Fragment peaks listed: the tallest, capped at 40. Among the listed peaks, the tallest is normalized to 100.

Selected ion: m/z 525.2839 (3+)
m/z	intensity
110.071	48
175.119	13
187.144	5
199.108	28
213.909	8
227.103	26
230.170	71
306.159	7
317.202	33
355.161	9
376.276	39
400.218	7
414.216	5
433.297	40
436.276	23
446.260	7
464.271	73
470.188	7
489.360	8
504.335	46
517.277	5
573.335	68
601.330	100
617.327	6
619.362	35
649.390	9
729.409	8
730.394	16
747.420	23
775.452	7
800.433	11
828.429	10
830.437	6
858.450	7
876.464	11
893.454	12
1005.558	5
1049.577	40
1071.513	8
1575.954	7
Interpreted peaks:
y1 +K[TMT6plex] 376.276
y2 +G 433.297
y3 +A 504.335
y4 +D 619.362
y5 +Q 747.420
y6 +E 876.464
b1 +[TMT6plex]-S 317.202
b2 +F 464.271
b3 +H 601.330
b5(2+) +PE 414.216
y5-18 729.409
y5-17 730.394
y6-18 858.450
b2-18 446.260
a2 436.276
a3 573.335
internal-PE-28 199.108
internal-PE 227.103
internal-PEQ 355.161
internal-PEQD 470.188
immonium H 110.071
intact tag 230.170
Call: [TMT6plex]-SFHPEQDAGK[TMT6plex] (0.99)
Formula: C64[13C]8H110N16[15N]2O21; Theoretical neutral mass: 1572.8302 Da; Share of listed intensity explained: 81%; Cleavages seen: 9 of 9; Protein: WD repeat-containing protein 18 (WDR18, Q9BV38); Protein's organism: Homo sapiens; Neutral mass: 1572.830 Da

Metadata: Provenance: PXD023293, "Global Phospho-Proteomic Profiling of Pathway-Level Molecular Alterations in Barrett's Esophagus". Sample source (organism): Homo sapiens. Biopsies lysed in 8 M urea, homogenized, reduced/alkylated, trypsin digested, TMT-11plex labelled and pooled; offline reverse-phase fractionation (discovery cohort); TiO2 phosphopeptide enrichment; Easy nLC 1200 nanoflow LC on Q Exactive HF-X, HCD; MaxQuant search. Sample details: material: esophageal biopsy; multiplexed: Barrett's esophagus, paired adjacent normal and non-Barrett's control biopsies. Enzyme: trypsin. Recorded on Q Exactive HF-X. Charge deconvolution was applied to those fragments whose charge was readable.